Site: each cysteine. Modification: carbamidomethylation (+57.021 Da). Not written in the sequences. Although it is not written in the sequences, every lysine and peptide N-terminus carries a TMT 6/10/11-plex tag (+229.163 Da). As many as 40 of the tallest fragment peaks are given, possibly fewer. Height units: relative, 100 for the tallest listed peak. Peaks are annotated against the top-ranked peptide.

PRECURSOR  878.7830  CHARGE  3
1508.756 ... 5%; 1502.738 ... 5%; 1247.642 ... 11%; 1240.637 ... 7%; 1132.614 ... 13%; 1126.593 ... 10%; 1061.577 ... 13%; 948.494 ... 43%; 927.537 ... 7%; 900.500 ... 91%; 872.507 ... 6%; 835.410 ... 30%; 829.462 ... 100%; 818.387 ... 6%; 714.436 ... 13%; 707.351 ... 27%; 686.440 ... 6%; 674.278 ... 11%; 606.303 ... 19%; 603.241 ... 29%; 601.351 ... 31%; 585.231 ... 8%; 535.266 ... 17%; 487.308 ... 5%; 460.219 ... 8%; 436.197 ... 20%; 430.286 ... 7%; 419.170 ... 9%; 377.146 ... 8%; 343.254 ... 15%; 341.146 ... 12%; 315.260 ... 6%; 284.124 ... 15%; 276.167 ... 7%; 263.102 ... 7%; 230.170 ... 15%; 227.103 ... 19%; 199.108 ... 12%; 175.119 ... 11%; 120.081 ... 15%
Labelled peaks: y1 +R at 175.119; y2 +T at 276.167; y3 +C at 436.197; y4 +V at 535.266; y5 +A at 606.303; y6 +T at 707.351; y7 +Q at 835.410; y8 +L at 948.494; y9 +I at 1061.577; y10 +A at 1132.614; y11 +D at 1247.642; y14 +GGF at 1508.756; b1 +I at 343.254; b2 +S at 430.286; b3 +G at 487.308; b4 +N at 601.351; b5 +L at 714.436; b6 +D at 829.462; b7 +A at 900.500; b9 +PE at 1126.593; b11 +GG at 1240.637; b13 +FD at 1502.738; y3-NH3 at 419.170; y7-NH3 at 818.387; a1 at 315.260; a5 at 686.440; a7 at 872.507; PE-CO internal at 199.108; PE internal at 227.103; FD internal at 263.102; DAP internal at 284.124; PEGG internal at 341.146; GGFD internal at 377.146; PEGGFD internal at 603.241; imm(F) at 120.081; whole tag at 230.170
Ranking:
  ISGNLDAPEGGFDAILQTAVCTR [99%]
Modifications: only the fixed ones | Bonds covered: 20 of 22 | Protein match: Integrin beta-4 (ITGB4, P16144) | Observed mass: 2633.327 Da | Residues the ladder does not order: P8-E9

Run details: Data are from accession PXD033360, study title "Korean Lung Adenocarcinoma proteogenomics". The sample was taken from Homo sapiens. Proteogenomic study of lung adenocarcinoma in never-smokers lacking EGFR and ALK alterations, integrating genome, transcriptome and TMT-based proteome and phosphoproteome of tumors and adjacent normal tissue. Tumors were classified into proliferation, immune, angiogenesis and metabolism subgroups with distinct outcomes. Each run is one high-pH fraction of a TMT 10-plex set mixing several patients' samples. The sample: material: lung tissue; clinical group: never-smoker lung adenocarcinoma without EGFR or ALK alteration; extract: tryptic peptides, high-pH reversed-phase fraction, global proteome; fraction: 20. The enzyme used for digestion was trypsin. Instrument and fragmentation method: Q Exactive, HCD.